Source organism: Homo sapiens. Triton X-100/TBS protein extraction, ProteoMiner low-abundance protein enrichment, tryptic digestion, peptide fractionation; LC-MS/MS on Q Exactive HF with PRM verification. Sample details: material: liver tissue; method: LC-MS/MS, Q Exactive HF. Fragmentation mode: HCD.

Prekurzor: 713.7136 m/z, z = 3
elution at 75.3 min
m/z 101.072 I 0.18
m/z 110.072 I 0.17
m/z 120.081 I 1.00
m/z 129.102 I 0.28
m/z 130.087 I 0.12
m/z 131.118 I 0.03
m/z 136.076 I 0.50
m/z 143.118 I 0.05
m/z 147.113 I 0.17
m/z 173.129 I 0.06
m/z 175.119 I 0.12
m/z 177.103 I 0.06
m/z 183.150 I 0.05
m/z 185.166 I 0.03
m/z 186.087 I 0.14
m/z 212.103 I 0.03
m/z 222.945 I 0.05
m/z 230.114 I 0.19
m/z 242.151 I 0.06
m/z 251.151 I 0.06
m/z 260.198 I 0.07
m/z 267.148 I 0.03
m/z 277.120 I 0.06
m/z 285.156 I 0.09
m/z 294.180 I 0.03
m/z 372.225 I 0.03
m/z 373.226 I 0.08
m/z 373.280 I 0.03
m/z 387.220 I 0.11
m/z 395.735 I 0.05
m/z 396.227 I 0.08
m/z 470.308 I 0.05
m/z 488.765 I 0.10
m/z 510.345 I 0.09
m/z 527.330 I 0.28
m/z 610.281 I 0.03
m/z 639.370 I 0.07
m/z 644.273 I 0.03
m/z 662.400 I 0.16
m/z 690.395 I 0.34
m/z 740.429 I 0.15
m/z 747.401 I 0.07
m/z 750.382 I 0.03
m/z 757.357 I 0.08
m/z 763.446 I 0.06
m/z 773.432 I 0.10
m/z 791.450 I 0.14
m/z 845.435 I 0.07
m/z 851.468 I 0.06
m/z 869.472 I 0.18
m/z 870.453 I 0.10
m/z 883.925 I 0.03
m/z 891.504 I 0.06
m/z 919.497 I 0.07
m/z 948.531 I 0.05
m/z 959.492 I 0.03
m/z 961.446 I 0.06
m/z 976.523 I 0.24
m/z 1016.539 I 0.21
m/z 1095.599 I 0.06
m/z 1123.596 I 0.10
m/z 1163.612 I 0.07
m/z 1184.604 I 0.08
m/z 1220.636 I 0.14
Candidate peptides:
1. RVTLGYTQGFFETEHLLK (near certain, 99%)
Modified residues: none
Molecular formula: C99H151N25O28
Theoretical neutral mass: 2138.1160 Da
Mass error: +1.4 ppm
Backbone bonds with an ion: 13 of 17
Protein's organism: Homo sapiens
Neutral mass: 2138.119 Da
Ion assignments:
120.081	immonium F
136.076	immonium Y
690.395	b6
527.330	b5
129.102	y1-H2O
976.523	b9
1016.539	y8
230.114	int TQ
101.072	immonium Q
869.472	y7
147.113	y1
110.072	immonium H
662.400	a6
740.429	y6
186.087	int QG
1220.636	y10
791.450	b7
130.087	y1-NH3
387.220	b7-H2O²⁺
1123.596	b10
488.765	b9²⁺
773.432	b7-H2O
510.345	y4
396.227	b7²⁺
919.497	b8
260.198	y2
1163.612	y9
763.446	a7
251.151	int HL
1095.599	a10
891.504	a8
851.468	y7-H2O
277.120	int FE
470.308	b4
948.531	a9
212.103	int TQ-H2O
373.280	y3
959.492	b9-NH3
883.925	b15²⁺